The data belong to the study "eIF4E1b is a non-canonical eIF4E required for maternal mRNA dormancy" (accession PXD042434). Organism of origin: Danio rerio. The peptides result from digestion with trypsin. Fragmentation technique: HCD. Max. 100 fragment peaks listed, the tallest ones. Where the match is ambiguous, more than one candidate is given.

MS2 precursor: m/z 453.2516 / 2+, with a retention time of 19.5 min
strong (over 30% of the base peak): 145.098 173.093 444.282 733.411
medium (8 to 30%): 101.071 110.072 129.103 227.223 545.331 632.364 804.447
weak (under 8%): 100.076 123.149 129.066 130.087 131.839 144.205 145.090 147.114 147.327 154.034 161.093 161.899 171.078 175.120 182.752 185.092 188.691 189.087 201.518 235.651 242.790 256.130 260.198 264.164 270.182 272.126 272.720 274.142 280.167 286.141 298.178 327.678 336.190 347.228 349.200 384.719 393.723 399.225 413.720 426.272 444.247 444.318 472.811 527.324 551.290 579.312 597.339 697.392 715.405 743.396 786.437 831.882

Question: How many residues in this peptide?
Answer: The peptide is 9 residues long.

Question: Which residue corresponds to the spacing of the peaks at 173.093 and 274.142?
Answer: Gap: 101.049 | Match: threonine (T) | Residue mass: 101.048

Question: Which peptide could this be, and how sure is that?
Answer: TATSTPSIK (near certain, 99%)

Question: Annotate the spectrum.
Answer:
mz,ion
147.114,y1 +K
260.198,y2 +I
347.228,y3 +S
444.282,y4 +P
545.331,y5 +T
632.364,y6 +S
733.411,y7 +T
804.447,y8 +A
173.093,b2 +TA
274.142,b3 +T
129.103,y1-H2O
130.087,y1-NH3
426.272,y4-H2O
527.324,y5-H2O
264.164,y5-H2O++
715.405,y7-H2O
786.437,y8-H2O
393.723,y8-H2O++
256.130,b3-H2O
145.098,a2
444.247,precursor-H2O++
161.093,int(TS-CO)
171.078,int(TS-H2O)
185.092,int(PS)
189.087,int(TS)
280.167,int(PSI-H2O)
286.141,int(STP)
298.178,int(PSI)
399.225,int(TPSI)

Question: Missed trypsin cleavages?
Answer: No site was missed.

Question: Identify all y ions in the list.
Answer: y1, y2, y3, y4, y5, y6, y7 and y8.